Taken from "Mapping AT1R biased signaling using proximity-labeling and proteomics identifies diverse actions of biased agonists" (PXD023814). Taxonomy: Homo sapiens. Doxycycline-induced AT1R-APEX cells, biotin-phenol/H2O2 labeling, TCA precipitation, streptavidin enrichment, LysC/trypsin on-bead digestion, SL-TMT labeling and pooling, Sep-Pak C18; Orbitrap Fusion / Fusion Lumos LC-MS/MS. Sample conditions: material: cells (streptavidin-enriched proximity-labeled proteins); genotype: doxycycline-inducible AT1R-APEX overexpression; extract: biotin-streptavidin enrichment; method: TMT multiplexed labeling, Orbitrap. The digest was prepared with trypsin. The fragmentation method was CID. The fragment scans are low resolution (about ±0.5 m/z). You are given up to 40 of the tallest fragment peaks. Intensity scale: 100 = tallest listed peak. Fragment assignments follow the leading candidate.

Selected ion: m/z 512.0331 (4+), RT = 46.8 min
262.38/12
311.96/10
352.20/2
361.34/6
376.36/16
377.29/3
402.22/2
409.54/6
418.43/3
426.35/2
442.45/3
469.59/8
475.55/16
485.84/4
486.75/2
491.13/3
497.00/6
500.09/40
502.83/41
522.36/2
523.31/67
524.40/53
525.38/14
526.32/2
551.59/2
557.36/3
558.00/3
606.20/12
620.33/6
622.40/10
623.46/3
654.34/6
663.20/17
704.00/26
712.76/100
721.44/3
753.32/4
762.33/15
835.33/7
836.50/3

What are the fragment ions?
y1 +K(tmt) at 376.36 | y2 +F at 523.31 | y2^2+ at 262.38 | y3 +V at 622.40 | y3^2+ at 311.96 | b4 at 620.33 | b7^2+ +TNY at 500.09 | b11^2+ at 712.76 | b12^2+ +V at 762.33 | y8^2+ or b9^2+ at 606.20 | y9^2+ or b10^2+ at 663.20 | y1 iso1 at 377.29 | y3 iso1 at 623.46

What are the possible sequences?
1) (tmt)-AVGYTNYPDNVVFK(tmt) 99%

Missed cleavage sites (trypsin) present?
There are none.

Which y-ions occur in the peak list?
y1, y2 and y3.